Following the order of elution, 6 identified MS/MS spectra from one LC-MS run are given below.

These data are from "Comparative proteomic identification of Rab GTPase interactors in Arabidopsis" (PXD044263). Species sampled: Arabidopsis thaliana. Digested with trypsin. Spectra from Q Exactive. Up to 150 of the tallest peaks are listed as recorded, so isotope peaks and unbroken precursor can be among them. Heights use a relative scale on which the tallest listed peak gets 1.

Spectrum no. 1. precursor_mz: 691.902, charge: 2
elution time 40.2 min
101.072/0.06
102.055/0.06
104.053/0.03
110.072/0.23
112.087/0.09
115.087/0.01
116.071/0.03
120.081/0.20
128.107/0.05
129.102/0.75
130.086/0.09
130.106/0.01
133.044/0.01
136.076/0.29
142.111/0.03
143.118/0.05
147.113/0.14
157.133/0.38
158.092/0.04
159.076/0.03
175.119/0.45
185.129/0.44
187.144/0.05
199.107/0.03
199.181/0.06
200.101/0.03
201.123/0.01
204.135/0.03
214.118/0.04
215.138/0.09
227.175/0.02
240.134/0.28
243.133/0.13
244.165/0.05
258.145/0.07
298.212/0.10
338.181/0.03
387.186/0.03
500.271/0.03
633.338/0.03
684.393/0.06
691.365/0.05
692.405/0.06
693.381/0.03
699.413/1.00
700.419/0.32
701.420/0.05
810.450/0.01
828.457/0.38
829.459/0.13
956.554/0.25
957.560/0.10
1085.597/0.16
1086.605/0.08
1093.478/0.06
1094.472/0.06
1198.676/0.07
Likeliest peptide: ALLEKEPTGGLVR
P(correct): 99%
Marked peaks:
- 102.06: imm(E)
- 112.09: imm(R-NH3)
- 157.13: a2
- 158.09: y1-NH3
- 159.08: TG internal
- 175.12: y1
- 185.13: b2
- 199.11: PT internal
- 199.18: LL-CO internal
- 215.14: LE-CO internal
- 227.18: LL internal
- 240.13: EK-H2O internal
- 243.13: LE internal
- 258.15: EK internal
- 298.21: b3
- 387.19: EKE internal
- 500.27: LEKE internal
- 684.39: b6
- 699.41: y7
- 700.42: y7 13C
- 701.42: y7 13C2
- 810.45: y8-H2O
- 828.46: y8
- 829.46: y8 13C
- 956.55: y9
- 957.56: y9 13C
- 1085.60: y10
- 1086.61: y10 13C
- 1198.68: y11

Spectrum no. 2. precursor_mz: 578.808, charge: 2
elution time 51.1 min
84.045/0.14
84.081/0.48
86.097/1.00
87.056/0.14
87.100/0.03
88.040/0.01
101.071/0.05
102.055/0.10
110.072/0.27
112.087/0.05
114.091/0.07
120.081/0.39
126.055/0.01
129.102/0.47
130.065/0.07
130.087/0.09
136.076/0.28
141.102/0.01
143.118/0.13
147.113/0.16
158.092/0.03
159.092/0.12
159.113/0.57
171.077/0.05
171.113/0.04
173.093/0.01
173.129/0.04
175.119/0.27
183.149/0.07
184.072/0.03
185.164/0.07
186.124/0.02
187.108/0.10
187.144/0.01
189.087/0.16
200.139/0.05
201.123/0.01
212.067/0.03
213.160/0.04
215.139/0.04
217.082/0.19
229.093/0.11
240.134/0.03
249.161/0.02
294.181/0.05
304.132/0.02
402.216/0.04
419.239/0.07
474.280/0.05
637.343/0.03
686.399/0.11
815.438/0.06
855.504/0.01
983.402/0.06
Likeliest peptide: NNLEGPIPFR
P(correct): 95%
Marked peaks:
- 84.05: imm(E-H2O)
- 86.10: imm(L/I)
- 87.06: a1
- 87.10: imm(L/I) 13C
- 102.06: imm(E)
- 112.09: imm(R-NH3)
- 120.08: imm(F)
- 158.09: y1-NH3
- 175.12: y1
- 212.07: b2-NH3
- 229.09: b2
- 402.22: y3-NH3
- 419.24: y3
- 686.40: y6
- 815.44: y7

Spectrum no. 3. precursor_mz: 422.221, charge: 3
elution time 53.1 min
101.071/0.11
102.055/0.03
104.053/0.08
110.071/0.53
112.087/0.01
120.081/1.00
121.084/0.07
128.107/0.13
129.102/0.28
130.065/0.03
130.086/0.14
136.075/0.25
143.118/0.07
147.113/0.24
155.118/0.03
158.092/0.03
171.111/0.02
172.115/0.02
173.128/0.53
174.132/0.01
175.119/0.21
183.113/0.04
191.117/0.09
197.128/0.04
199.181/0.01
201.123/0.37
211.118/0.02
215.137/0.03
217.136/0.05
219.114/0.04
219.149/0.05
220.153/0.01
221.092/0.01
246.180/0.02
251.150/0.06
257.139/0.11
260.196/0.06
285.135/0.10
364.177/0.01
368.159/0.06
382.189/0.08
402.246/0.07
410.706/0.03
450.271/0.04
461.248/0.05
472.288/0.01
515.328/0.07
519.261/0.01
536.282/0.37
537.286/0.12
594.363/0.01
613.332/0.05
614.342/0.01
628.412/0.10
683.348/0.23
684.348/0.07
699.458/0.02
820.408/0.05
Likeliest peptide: TVMLHFPTYR
P(correct): 99%
Marked peaks:
- 104.05: imm(M)
- 110.07: imm(H)
- 112.09: imm(R-NH3)
- 120.08: imm(F)
- 121.08: imm(F) 13C
- 136.08: imm(Y)
- 158.09: y1-NH3
- 173.13: a2
- 174.13: a2 13C
- 175.12: y1
- 183.11: b2-H2O
- 201.12: b2
- 251.15: LH internal
- 257.14: HF-CO internal
- 285.14: HF internal
- 382.19: MLH internal
- 410.71: y6^2
- 519.26: y4-NH3
- 536.28: y4
- 537.29: y4 13C
- 683.35: y5
- 684.35: y5 13C
- 820.41: y6

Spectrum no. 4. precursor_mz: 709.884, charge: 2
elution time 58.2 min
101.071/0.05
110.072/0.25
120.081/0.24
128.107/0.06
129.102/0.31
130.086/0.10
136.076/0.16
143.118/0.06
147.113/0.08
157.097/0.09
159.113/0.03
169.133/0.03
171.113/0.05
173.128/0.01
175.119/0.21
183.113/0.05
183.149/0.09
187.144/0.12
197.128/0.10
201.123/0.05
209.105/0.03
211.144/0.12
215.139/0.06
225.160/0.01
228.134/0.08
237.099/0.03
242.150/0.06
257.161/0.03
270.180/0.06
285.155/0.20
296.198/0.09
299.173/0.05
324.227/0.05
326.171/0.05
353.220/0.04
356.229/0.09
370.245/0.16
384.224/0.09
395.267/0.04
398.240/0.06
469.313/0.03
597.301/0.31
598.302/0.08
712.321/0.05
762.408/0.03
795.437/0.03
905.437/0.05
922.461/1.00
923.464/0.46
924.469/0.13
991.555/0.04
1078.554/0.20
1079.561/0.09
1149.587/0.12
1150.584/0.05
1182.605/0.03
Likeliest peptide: VGIAGVPLDTASYR
P(correct): 99%
Marked peaks:
- 129.10: a2
- 136.08: imm(Y)
- 143.12: GI-CO internal
- 157.10: b2
- 169.13: VP-CO internal
- 171.11: GI internal
- 175.12: y1
- 183.15: PL-CO internal
- 197.13: VP internal
- 211.14: PL internal
- 228.13: AGV internal
- 242.15: GIA internal
- 270.18: b3
- 299.17: GIAG internal
- 326.17: PLD internal
- 370.25: a5
- 398.24: b5
- 597.30: y5
- 598.30: y5 13C
- 712.32: y6
- 905.44: y8-NH3
- 922.46: y8
- 923.46: y8 13C
- 924.47: y8 13C2
- 1078.55: y10
- 1079.56: y10 13C
- 1149.59: y11
- 1150.58: y11 13C

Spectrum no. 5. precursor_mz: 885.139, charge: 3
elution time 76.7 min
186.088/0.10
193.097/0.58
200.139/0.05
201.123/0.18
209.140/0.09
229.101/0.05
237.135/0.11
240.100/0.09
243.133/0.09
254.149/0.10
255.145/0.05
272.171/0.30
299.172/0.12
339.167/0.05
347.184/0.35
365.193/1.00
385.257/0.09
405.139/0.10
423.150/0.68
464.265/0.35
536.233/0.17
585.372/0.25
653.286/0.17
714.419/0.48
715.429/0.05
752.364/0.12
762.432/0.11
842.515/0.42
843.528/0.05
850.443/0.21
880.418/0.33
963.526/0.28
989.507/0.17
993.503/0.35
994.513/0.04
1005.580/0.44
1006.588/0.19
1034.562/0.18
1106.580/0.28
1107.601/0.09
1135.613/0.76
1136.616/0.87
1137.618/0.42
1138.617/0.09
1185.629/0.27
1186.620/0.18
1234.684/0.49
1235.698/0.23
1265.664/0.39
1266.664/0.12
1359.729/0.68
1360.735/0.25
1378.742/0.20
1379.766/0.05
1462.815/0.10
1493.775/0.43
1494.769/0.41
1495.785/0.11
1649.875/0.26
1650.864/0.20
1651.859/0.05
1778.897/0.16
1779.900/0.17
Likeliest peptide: NLHVLGQIEGVDLEMYKETVLPR
P(correct): 99%
Marked peaks:
- 186.09: GQ internal
- 200.14: a2
- 201.12: TV internal
- 209.14: HV-CO internal
- 237.14: HV internal
- 243.13: IE internal
- 255.15: y2-NH3
- 272.17: y2
- 299.17: LGQ internal
- 347.18: b3-H2O
- 365.19: b3
- 385.26: y3
- 464.27: b4
- 585.37: y5
- 714.42: y6
- 762.43: b7
- 842.52: y7
- 1005.58: y8
- 1006.59: y8 13C
- 1136.62: y9
- 1137.62: y9 13C
- 1138.62: y9 13C2
- 1265.66: y10
- 1266.66: y10 13C
- 1378.74: y11
- 1493.78: y12
- 1494.77: y12 13C
- 1495.79: y12 13C2
- 1649.88: y14
- 1650.86: y14 13C
- 1651.86: y14 13C2
- 1778.90: y15
- 1779.90: y15 13C

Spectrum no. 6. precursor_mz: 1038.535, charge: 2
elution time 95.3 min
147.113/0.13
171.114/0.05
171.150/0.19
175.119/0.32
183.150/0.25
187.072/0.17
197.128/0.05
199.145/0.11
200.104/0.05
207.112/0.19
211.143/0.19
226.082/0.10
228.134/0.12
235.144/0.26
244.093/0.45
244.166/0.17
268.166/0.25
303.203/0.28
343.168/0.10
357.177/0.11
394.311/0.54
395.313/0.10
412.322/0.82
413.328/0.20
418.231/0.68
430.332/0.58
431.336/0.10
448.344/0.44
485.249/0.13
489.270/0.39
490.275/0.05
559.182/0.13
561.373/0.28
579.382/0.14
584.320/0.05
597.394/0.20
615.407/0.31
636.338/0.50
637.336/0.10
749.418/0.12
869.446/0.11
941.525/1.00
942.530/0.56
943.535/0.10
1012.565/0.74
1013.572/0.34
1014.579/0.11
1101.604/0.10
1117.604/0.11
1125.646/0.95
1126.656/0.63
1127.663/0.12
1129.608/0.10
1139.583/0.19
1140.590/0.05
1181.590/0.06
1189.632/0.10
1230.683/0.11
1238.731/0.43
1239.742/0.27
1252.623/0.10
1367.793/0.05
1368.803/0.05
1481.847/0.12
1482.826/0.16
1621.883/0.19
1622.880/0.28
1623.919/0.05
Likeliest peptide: YVQGM(+15.99)NEILAPIFYVFR
P(correct): 90%
Marked peaks:
- 175.12: y1
- 235.14: a2
- 357.18: NEI internal
- 584.32: y4
- 941.53: y7
- 942.53: y7 13C
- 943.54: y7 13C2
- 1012.57: y8
- 1013.57: y8 13C
- 1014.58: y8 13C2
- 1125.65: y9
- 1126.66: y9 13C
- 1127.66: y9 13C2
- 1238.73: y10
- 1239.74: y10 13C
- 1621.88: y14-CH4SO
- 1622.88: y14-CH4SO 13C